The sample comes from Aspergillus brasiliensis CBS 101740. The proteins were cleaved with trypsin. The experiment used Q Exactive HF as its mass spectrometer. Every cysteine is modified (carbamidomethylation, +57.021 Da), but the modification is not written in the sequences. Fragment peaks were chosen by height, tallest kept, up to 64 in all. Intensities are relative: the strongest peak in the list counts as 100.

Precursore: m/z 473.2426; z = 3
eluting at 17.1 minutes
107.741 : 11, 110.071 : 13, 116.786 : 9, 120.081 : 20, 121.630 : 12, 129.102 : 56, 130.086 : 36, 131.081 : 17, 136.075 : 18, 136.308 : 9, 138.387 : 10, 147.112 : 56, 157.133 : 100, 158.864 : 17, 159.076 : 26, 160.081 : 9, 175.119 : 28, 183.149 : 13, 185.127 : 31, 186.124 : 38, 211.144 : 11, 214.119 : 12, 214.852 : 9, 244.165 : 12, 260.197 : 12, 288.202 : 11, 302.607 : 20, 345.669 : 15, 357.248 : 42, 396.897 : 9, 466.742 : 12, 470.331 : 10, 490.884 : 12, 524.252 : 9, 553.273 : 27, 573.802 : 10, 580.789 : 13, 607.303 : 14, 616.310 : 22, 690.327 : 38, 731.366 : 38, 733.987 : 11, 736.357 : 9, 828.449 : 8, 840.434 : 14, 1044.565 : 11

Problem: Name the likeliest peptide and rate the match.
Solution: TGNTTDDKDIPIK 99%

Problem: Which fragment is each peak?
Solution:
129.10 y1-H2O
130.09 y1-NH3
131.08 a2
147.11 y1
159.08 b2
260.20 y2
357.25 y3
470.33 y4